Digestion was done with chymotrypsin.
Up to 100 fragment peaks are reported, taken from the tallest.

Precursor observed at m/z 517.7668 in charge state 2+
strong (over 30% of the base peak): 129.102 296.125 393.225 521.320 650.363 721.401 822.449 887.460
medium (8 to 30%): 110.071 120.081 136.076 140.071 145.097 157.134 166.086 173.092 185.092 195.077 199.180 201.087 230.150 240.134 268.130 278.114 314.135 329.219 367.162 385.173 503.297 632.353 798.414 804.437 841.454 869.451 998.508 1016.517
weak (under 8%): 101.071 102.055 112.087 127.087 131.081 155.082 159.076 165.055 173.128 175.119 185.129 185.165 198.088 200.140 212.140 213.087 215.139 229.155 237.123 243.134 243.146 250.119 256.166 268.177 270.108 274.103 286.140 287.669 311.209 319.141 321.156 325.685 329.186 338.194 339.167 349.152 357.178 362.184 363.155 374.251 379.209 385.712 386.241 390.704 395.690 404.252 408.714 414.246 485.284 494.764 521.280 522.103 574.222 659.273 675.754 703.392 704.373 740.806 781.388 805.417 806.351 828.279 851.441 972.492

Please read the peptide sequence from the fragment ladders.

Precursor at m/z 517.7668 and 2+, hence neutral mass 1033.519 Da.

The y-ion series, read from the C-terminus, with a start of 19.018 (water plus a proton):
y1 166.086: +147.068 = F
y2 237.123: +71.037 = A
y3 393.225: +156.102 = R
y4 521.320: +128.095 = K
y5 650.363: +129.043 = E
y6 721.401: +71.038 = A
y7 822.449: +101.048 = T
End of the y ladder to MH+: 212.08 = possibly D + P (order not shown)

From the N-terminus, the b series, with one proton (1.007) as its origin:
b2 213.087: +212.080 = possibly D + P (order not shown)
b3 314.135: +101.048 = T
b4 385.173: +71.038 = A
b(n) 798.414: +413.241 = a gap, left open
b(n) 869.451: +71.037 = A
Gap between the last b ion and the whole peptide (MH+, less water): 147.06 = F

So far the sequence reads [212.080]TAEKRAF, with masses in place of the unread parts.

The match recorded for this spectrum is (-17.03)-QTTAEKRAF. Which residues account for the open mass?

212.080 = (-17.03)-QT (calculated 212.080)
The peptide's calculated mass is 1033.519 Da.

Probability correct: 99%
Assigned peaks:
166.086 → y1 +F
237.123 → y2 +A
393.225 → y3 +R
521.320 → y4 +K
650.363 → y5 +E
325.685 → y5^2
721.401 → y6 +A
822.449 → y7 +T
213.087 → b2 +(-17.03)-QT
314.135 → b3 +T
385.173 → b4 +A
798.414 → b7 +EKR
869.451 → b8 +A
632.353 → y5-18
703.392 → y6-18
704.373 → y6-17
804.437 → y7-18
805.417 → y7-17
195.077 → b2-18
296.125 → b3-18
367.162 → b4-18
781.388 → b7-17
390.704 → b7-18^2
851.441 → b8-18
185.092 → a2
286.140 → a3
357.178 → a4
841.454 → a8
145.097 → TA-28 internal
155.082 → TA-18 internal
173.092 → TA internal
201.087 → AE internal
414.246 → EKR internal
485.284 → AEKR internal
101.071 → immonium Q
102.055 → immonium E
112.087 → immonium R-17
120.081 → immonium F